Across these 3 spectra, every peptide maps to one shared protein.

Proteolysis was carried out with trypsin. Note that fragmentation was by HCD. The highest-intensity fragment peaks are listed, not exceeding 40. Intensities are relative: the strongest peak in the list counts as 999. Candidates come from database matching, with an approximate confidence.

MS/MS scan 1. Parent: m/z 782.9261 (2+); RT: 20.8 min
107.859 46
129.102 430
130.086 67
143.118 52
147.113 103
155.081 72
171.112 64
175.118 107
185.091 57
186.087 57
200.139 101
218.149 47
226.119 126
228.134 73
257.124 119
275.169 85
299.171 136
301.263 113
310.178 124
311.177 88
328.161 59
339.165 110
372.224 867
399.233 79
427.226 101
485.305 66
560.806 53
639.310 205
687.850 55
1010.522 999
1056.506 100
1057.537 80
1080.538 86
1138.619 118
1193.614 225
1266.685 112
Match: VAQGAKPGEGGQLPGAK, 0.99
Annotation: y1-H2O+ at 129.102 | y1-NH3+ at 130.086 | a2+ at 143.118 | y1+ at 147.113 | PG internal at 155.081 | b2+ at 171.112 | QG internal at 186.087 | y2-H2O+ at 200.139 | y2+ at 218.149 | PGA internal at 226.119 | AQG internal at 257.124 | y3+ at 275.169 | b3+ at 299.171 | AQGA internal at 328.161 | b4-NH3+ at 339.165 | y4+ at 372.224 | a5+ at 399.233 | b5+ at 427.226 | y5+ at 485.305 | y12-H2O++ at 560.806 | y11+ at 1010.522 | b12+ at 1080.538 | y12+ at 1138.619 | b13+ at 1193.614 | y14+ at 1266.685

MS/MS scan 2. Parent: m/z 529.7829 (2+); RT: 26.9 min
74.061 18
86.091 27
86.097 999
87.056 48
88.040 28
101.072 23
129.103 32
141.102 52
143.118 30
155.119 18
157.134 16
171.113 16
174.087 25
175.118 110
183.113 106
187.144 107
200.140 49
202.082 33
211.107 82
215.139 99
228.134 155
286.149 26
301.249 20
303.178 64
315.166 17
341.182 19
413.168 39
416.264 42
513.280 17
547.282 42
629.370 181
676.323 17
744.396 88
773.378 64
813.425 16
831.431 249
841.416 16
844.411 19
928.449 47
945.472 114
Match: INSDVNIQR, 0.99
Annotation: imm L/I at 86.097 | imm N at 87.056 | imm D at 88.040 | imm Q at 101.072 | NS-CO internal at 174.087 | y1+ at 175.118 | a2+ at 200.140 | NS internal at 202.082 | b2-NH3+ at 211.107 | b2+ at 228.134 | y2-NH3+ at 286.149 | y2+ at 303.178 | b3+ at 315.166 | b4-NH3+ at 413.168 | y3+ at 416.264 | y4-NH3+ at 513.280 | y5+ at 629.370 | y6+ at 744.396 | y7-H2O+ at 813.425 | y7+ at 831.431 | y8-NH3+ at 928.449 | y8+ at 945.472

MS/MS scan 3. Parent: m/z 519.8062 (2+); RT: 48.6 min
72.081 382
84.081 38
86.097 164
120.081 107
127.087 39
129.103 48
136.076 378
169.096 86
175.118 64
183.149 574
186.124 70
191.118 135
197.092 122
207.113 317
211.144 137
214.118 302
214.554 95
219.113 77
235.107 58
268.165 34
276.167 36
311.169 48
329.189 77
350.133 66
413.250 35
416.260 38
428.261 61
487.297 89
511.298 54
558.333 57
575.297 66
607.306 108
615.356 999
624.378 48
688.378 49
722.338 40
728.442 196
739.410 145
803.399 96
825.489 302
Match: VNPLGAAQLR, 0.99
Annotation: imm V at 72.081 | imm L/I at 86.097 | y1+ at 175.118 | PL-CO internal at 183.149 | a2+ at 186.124 | b2-NH3+ at 197.092 | PL internal at 211.144 | b2+ at 214.118 | PLG internal at 268.165 | b3+ at 311.169 | y8++ at 413.250 | y3+ at 416.260 | y4+ at 487.297 | prec-NH3++ at 511.298 | y5+ at 558.333 | y6+ at 615.356 | y7+ at 728.442 | y8+ at 825.489

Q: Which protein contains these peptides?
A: glutamate synthase (ferredoxin) (PANT1444_LOCUS3187, A0A7S0E4C7, Phaeocystis antarctica).

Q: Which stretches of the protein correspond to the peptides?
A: VAQGAKPGEGGQLPGAK (751-767), INSDVNIQR (1260-1268), VNPLGAAQLR (1269-1278).

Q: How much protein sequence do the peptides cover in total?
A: 3% of the protein: 36 of 1290 residues.